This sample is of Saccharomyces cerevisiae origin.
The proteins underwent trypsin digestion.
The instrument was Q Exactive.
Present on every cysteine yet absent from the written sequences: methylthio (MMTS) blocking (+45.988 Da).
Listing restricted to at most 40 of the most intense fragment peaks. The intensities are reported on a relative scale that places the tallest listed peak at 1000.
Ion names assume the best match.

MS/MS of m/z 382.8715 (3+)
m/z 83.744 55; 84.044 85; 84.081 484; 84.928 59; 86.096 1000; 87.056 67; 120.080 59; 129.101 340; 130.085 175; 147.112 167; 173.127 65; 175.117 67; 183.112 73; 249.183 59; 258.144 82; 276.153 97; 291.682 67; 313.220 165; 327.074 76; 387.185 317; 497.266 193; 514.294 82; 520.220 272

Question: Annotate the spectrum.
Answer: y1 = 147.112, y2 = 276.153, y4 = 520.220, b3 = 313.220, b5 = 514.294, y1-H2O = 129.101, y1-NH3 = 130.085, y2-H2O = 258.144, y3-H2O = 387.185, b5-NH3 = 497.266, imm. E-H2O = 84.044, imm. K-NH3 = 84.081, imm. L/I = 86.096, imm. N = 87.056

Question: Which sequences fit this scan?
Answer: KLASNLDEEK (0.99)

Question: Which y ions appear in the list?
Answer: y1, y2 and y4.

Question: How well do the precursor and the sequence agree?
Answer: Theoretical m/z 382.8715; mass error -0.1 ppm.

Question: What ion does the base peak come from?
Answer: Peak at m/z 86.096, assigned imm. L/I: the immonium ion of leucine or isoleucine.

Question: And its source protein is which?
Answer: Protein SCP160 (SCP160, P06105), residues 322 to 331.